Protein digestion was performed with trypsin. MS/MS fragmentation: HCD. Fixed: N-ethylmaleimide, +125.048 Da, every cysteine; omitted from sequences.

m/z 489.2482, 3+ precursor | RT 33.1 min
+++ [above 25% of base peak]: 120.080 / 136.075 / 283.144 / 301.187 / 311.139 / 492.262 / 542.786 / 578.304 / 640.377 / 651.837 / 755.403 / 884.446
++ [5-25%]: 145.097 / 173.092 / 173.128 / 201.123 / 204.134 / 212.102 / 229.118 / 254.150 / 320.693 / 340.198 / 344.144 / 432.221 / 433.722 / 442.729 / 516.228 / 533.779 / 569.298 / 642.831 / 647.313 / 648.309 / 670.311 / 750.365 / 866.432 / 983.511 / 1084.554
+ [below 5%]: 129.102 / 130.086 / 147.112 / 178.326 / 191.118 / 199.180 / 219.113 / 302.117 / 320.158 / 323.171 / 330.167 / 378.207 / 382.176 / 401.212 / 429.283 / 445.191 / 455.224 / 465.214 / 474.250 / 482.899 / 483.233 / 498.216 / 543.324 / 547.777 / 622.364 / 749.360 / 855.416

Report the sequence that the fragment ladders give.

Precursor m/z 489.2482, charge 3+, neutral mass 1464.723 Da.

y ions in order from the C-terminus, measured from water plus a proton (19.018):
y1 147.112: +128.094 = K
y2 204.134: +57.022 = G
y3 301.187: +97.053 = P
y4 429.283: +128.096 = K
y5 543.324: +114.041 = N
y6 640.377: +97.053 = P
y7 755.403: +115.026 = D
y8 884.446: +129.043 = E
y9 983.511: +99.065 = V
y10 1084.554: +101.043 = T
Delta mass, final y ion to intact peptide (MH+): 381.18 = a gap (residues unknown)

The b series is read from the N-terminus and starts from a proton (1.007):
b2 311.139: +310.132 = a gap consistent with F + Y
b3 382.176: +71.037 = A

Combined: [gap 310.132]ATVEDPNKPGK. These steps give only the mass of each gap.

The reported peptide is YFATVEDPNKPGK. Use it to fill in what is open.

YF weighs 310.132, for the gap of 310.132.
Total: 1464.725 Da calculated, 1464.723 Da from the precursor.

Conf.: high
Peak assignments: y1 = 147.11, y2 = 204.13, y3 = 301.19, y4 = 429.28, y5 = 543.32, y6 = 640.38, y6++ = 320.69, y7 = 755.40, y7++ = 378.21, y8 = 884.45, y8++ = 442.73, y9 = 983.51, y9++ = 492.26, y10 = 1084.55, y10++ = 542.79, y11++ = 578.30, y12++ = 651.84, b2 = 311.14, b3 = 382.18, y1-H2O = 129.10, y1-NH3 = 130.09, y8-H2O = 866.43, y8-H2O++ = 433.72, y10-H2O++ = 533.78, y11-H2O++ = 569.30, y12-H2O++ = 642.83, b4-H2O = 465.21, a2 = 283.14, int. AT-CO = 145.10, int. AT = 173.09, int. TV-CO = 173.13, int. FA-CO = 191.12, int. TV = 201.12, int. PN = 212.10, int. FA = 219.11, int. VE = 229.12, int. FAT = 320.16, int. TVE = 330.17, int. PNK = 340.20, int. VED = 344.14, int. TVED = 445.19, int. DPNK = 455.22, immonium F = 120.08, immonium Y = 136.08